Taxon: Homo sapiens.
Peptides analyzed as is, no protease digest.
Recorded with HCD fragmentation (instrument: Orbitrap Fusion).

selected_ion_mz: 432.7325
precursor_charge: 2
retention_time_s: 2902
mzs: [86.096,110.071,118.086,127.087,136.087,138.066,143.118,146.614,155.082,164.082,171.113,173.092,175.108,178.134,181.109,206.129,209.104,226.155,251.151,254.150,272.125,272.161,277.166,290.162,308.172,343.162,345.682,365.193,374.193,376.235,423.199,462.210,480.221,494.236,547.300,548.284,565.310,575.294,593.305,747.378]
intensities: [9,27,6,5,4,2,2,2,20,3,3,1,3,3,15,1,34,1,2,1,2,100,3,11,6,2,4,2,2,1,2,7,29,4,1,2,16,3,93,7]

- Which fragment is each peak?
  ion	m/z
y1	118.086
y2	175.108
y3	272.161
b2	209.104
b3	308.172
b4	365.193
b5	480.221
b6	593.305
b7^2	345.682
b8	747.378
b8^2	374.193
y3-H2O	254.150
b3-H2O	290.162
b5-H2O	462.210
b6-H2O	575.294
a2	181.109
a6	565.310
internal-PG-CO	127.087
internal-AV-CO	143.118
internal-PG	155.082
internal-AV	171.113
internal-VGD	272.125
internal-AVGD	343.162
imm. L/I	86.096
imm. H	110.071

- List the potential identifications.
  HAVGDIPGV - near certain, 99%

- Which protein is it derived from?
  Small ribosomal subunit protein uS12 (RPS23, P62266), residues 110 to 118.

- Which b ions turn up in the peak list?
  b2, b3, b4, b5, b6, b7 and b8.

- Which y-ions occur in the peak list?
  y1, y2 and y3.

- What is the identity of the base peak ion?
  mz=272.161; ion=y3; description=the last 3 residues (PGV), charge 1+